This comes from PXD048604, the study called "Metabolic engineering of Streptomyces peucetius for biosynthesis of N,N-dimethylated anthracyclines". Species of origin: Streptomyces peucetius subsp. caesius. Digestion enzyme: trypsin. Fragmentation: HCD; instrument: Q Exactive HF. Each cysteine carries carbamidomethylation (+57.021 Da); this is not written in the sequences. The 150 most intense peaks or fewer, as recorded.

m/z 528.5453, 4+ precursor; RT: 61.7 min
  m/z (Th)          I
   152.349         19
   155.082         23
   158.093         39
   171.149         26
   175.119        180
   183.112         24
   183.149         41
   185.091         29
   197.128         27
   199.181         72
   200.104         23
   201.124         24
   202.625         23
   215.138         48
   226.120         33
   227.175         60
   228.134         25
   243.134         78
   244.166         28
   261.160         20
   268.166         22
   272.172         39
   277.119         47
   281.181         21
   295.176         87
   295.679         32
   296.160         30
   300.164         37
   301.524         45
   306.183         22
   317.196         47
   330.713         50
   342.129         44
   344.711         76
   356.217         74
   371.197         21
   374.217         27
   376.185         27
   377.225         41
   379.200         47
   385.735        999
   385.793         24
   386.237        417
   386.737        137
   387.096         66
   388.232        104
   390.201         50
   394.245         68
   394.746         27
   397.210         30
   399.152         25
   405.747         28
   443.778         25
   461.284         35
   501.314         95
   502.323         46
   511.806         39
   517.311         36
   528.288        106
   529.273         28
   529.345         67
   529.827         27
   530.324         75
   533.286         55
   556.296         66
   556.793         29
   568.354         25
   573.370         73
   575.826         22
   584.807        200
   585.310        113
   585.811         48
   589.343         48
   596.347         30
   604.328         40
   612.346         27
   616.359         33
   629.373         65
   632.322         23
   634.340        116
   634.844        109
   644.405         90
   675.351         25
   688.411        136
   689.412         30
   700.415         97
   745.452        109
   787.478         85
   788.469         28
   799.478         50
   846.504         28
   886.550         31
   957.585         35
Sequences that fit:
1) LLELFEVVGPEDPRVTAAR [99%]
Mods: none; Formula: C95H155N25O29; Precursor error: +4.7 ppm; Share of listed intensity explained: 54%; Order taken from the database: L4-V7, P10-D12, P13-R14, V15-T16
Assigned peaks: y7^2 (385.735), y7^2 13C (386.237), y11^2 (584.807), y1 (175.119), y7^2 13C2 (386.737), y12^2 (634.340), y11^2 13C (585.310), y12^2 13C (634.844), internal LE (243.134), b3 (356.217), a2 (199.181), y10^2 (556.296), b2 (227.175), y11^3 (390.201), y11^2 13C2 (585.811), internal LE-CO (215.138), y3 (317.196), internal FE (277.119), internal PED (342.129), y7-NH3^2 (377.225), y1-NH3 (158.093), y3-NH3 (300.164), y5 (517.311), internal PRVTAA (596.347), y10^2 13C (556.793), internal FEV (376.185), internal GPED (399.152), internal VT-H2O (183.112), internal VT (201.124), internal GP (155.082), y10^3 (371.197), internal LF (261.160)